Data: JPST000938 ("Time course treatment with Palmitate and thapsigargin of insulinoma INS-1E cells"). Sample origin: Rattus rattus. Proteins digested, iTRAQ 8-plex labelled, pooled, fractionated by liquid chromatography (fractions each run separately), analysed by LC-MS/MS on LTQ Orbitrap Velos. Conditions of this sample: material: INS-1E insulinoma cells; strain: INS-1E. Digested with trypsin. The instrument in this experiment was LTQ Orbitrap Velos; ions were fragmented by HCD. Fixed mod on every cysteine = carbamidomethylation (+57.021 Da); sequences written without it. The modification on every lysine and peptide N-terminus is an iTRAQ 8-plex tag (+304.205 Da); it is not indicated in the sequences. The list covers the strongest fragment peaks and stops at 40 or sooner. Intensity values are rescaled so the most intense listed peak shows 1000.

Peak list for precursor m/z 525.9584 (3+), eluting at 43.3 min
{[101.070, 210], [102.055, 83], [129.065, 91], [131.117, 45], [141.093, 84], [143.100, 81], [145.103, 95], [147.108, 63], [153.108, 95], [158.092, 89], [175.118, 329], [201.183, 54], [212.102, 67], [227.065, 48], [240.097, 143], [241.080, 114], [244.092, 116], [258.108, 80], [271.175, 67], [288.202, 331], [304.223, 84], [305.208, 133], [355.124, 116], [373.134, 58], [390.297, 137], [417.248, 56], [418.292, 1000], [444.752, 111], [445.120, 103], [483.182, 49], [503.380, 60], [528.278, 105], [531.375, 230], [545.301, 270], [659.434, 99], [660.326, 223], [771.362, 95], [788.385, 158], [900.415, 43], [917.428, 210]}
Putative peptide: LLQEQDQELR (0.99)
Error: -2.4 ppm | Explained intensity: 78% | Backbone bonds with an ion: 9 of 9 | Residues whose order the peaks leave open: none
Labelled peaks: b1 at 418.292, y2 at 288.202, y1 at 175.118, y4 at 545.301, b2 at 531.375, y5 at 660.326, immonium Q at 101.070, y7 at 917.428, y6 at 788.385, internal QE-H2O at 240.097, a1 at 390.297, cleaved tag at 305.208, internal QD at 244.092, internal EQD-H2O at 355.124, y4-NH3 at 528.278, b3 at 659.434, y6-NH3 at 771.362, y1-NH3 at 158.092, immonium E at 102.055, internal QE at 258.108, y2-NH3 at 271.175, a2 at 503.380, internal EQD at 373.134, y3 at 417.248